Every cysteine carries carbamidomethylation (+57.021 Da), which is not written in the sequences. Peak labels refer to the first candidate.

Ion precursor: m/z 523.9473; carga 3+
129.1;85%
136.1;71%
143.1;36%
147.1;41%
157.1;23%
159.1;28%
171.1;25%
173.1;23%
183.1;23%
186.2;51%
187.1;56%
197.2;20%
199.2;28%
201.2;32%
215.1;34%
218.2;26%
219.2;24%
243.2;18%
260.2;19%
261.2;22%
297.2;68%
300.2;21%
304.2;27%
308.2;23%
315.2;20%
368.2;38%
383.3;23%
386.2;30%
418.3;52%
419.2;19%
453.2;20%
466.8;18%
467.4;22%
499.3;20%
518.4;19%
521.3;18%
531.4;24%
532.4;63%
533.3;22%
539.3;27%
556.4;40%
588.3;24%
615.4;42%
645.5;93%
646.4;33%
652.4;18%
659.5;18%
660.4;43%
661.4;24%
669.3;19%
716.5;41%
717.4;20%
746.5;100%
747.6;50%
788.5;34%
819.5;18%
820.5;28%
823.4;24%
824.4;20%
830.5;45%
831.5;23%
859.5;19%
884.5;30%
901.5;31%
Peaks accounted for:
- y6, 645.5
- y1-H2O, 129.1
- b3-H2O, 297.2
- y4, 418.3
- y8, 830.5
- y1, 147.1
- y7, 716.5
- b6, 556.4
- b4-H2O, 368.2
- y6 iso1, 646.4
- b2, 201.2
- y9, 901.5
- b4, 386.2
- y9-NH3, 884.5
- b6-NH3, 539.3
- y2, 218.2
- y5, 531.4
- y8 iso1, 831.5
- a2, 173.1
- b2-H2O, 183.1
- b3, 315.2
- y7 iso1, 717.4
- b5, 499.3
- b7, 669.3
- y4 iso1, 419.2
- b7-NH3, 652.4
Sequence: EANAIGIANANIAEAK
Estimated confidence: 99%
Other candidates: none close
Theoretical neutral mass: 1568.8158 Da
Precursor error: +2.7 ppm
Matched intensity: 44%
Protein match: Band 7 protein (Nmar_0825, A9A5L0)
Protein positions: 222-237

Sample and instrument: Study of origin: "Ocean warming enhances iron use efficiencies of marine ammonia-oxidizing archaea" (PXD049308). The biological material was derived from Nitrosopumilus maritimus SCM1. Recorded for this sample: strain: SCM1; material: whole cells; medium: trace metal clean medium with 1 mM ammonia. Protease for the digest: trypsin. MS instrument: Orbitrap Fusion. The fragment scans are low resolution (about ±0.5 m/z).